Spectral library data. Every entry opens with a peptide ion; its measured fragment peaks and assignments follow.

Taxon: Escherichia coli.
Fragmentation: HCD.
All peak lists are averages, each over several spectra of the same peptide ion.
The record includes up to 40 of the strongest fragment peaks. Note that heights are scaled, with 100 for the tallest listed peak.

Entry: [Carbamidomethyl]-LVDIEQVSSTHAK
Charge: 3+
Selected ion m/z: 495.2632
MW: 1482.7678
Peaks
110.072,14% <immonium H>
129.067,6%
129.104,7% <y1-H2O>
133.044,7%
136.077,7%
141.104,7%
143.119,100% <a1>
147.114,6% <y1>
183.115,8%
193.099,28%
197.167,10%
201.125,32% <y2-NH3>
218.152,7% <y2>
229.120,11% <internal DI>
240.100,9% <internal EQ-H2O>
242.188,49% <a2>
249.147,6%
258.111,8% <internal EQ>
270.183,19% <b2>
292.168,19%
312.169,7%
340.190,5%
355.212,13% <y3>
358.164,7% <internal DIE>
385.212,51% <b3>
400.234,10%
413.182,8% <internal SSTH>
456.259,6% <y4>
470.301,6%
484.214,11%
497.288,28%
543.292,17% <y5>
581.308,6%
600.247,6%
627.341,13% <b5>
630.326,67% <y6>
729.395,23% <y7>
840.431,7% <y8-NH3>
857.449,6% <y8>
986.497,7% <y9>
Confidence in the match: almost certain, 99%

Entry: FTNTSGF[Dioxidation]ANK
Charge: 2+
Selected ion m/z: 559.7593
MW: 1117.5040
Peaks
84.045,5%
84.081,16% <immonium K-NH3>
86.097,29%
87.056,14% <immonium N>
102.055,7%
110.072,5%
120.081,100% <immonium F>
129.102,27% <y1-H2O>
130.086,7% <y1-NH3>
136.076,10%
144.066,9%
147.113,16% <y1>
152.070,19%
175.119,16%
176.107,32%
185.165,6%
186.089,6% <internal AN>
188.103,5%
201.123,6%
213.160,6%
215.139,9%
221.128,38% <a2>
226.118,6%
231.113,7% <b2-H2O>
244.128,5% <y2-NH3>
249.123,16% <b2>
253.117,5%
261.155,15% <y2>
289.162,9%
300.155,5%
332.193,11% <y3>
347.194,6%
363.166,5% <b3>
515.333,6%
536.283,10%
623.314,11%
689.321,5%
724.363,8%
838.404,9%
870.391,7% <y8>
Confidence in the match: almost certain, 99%

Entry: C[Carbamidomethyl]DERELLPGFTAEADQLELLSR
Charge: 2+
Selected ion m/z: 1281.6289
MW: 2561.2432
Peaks
155.083,12% <internal PG>
175.121,8% <y1>
183.151,4% <internal LP-CO>
209.130,4%
211.147,4% <internal LP>
237.125,9%
242.188,4%
254.152,60%
262.154,12% <y2>
274.158,10%
282.147,100%
282.183,4%
289.166,5%
302.153,13% <internal PGF>
375.238,8% <y3>
385.188,12%
395.232,19%
403.203,7% <internal PGFT>
456.228,6%
474.240,6% <internal PGFTA>
488.321,11% <y4>
565.278,4%
603.280,7% <internal PGFTAE>
617.368,9% <y5>
730.458,4% <y6>
789.346,5%
823.929,9% <y15++>
858.510,15% <y7>
973.539,13% <y8>
995.491,5%
1044.574,21% <y9>
1173.623,16% <y10>
1244.667,19% <y11>
1245.645,7%
1264.799,5%
1345.710,21% <y12>
1492.767,7% <y13>
1549.789,4% <y14>
1646.854,67% <y15>
1662.827,5%
Confidence in the match: almost certain, 99%

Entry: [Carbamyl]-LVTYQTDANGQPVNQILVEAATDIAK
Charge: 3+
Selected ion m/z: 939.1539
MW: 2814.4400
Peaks
129.103,47% <a1>
136.076,15% <immonium Y>
157.097,78% <b1>
169.134,24% <internal PV-CO>
197.129,14% <internal PV>
218.150,15% <y2>
237.124,14% <internal TY-CO>
243.109,24% <internal NQ>
256.166,65% <b2>
265.119,11% <internal TY>
292.129,14% <internal YQ>
296.198,13%
302.569,13%
311.172,23% <internal PVN>
328.199,10%
331.234,12% <y3>
339.203,100% <b3-H2O>
356.193,12% <internal NQI>
357.214,41% <b3>
393.177,21% <internal TYQ>
439.230,40% <internal QPVN>
446.262,13% <y4>
502.266,42% <b4-H2O>
547.310,19% <y5>
552.314,22% <internal PVNQI>
570.215,12%
618.347,23% <y6>
665.398,11% <internal PVNQIL>
689.384,35% <y7>
791.444,12% <y15++>
818.426,56% <y8>
917.496,58% <y9>
974.471,64%
1030.579,90% <y10>
1087.555,21%
1143.663,31% <y11>
1271.722,11% <y12>
1273.627,21%
1385.764,27% <y13>
1581.886,47% <y15>
Confidence in the match: almost certain, 99%

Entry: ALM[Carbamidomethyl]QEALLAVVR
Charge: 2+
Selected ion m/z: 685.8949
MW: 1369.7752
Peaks
101.072,28% <immonium Q>
102.748,12%
110.073,22%
120.082,18%
129.103,41%
136.077,11%
147.114,24%
157.134,61% <a2>
175.120,64% <y1>
183.077,13%
185.130,30% <b2>
196.978,10%
197.130,20%
240.138,21%
250.156,25%
274.190,12% <y2>
285.194,31%
302.803,18%
373.258,13% <y3>
443.286,14%
444.294,19% <y4>
516.195,12%
525.272,38%
557.378,30% <y5>
624.869,13%
633.388,28%
643.335,25%
669.334,16%
670.460,17% <y6>
702.364,13%
703.375,14%
741.505,100% <y7>
818.403,17%
870.534,20% <y8>
889.448,23%
890.463,13%
981.579,75% <y9-NH3>
998.586,18% <y9>
1064.620,21%
1289.155,12%
Confidence in the match: highly likely, 90%
Lower-ranked matches: [Carbamidomethyl]-ALMQEALLAVVR (less likely, 5%)